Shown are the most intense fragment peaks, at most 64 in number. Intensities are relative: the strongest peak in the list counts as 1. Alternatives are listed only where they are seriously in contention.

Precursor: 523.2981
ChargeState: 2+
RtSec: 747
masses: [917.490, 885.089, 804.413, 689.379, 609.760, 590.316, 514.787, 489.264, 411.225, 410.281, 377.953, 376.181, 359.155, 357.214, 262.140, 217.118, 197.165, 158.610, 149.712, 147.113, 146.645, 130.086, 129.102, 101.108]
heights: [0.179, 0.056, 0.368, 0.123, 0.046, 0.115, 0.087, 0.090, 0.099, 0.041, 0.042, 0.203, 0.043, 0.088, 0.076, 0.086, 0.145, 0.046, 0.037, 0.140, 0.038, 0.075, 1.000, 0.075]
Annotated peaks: y1-H2O (129.10), y7 (804.41), y3 (376.18), y8 (917.49), y1 (147.11), y6 (689.38), y5 (590.32), y4 (489.26), b3 (357.21), precursor-NH3++ (514.79), y2 (262.14), y1-NH3 (130.09), a1 (101.11), y3-NH3 (359.16)
Best match: KIDVTINDK, probability 99%
Cleavages seen: 8 of 8 | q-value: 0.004 | Source protein: Uncharacterized protein (H312_00433, A0A059F5D5) | Precursor neutral mass: 1044.582 Da | Termini: one end was not made by the enzyme

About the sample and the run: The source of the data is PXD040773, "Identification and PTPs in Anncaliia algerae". In terms of species, the sample is from Anncaliia algerae. Experimental condition: material: purified polar tubes from germinated spores; extract: sequential extract: 2.5% SDS, then 2.5% SDS with 100 mM DTT. Digestion was done with trypsin. The instrument was Q Exactive HF, and the fragmentation method was HCD.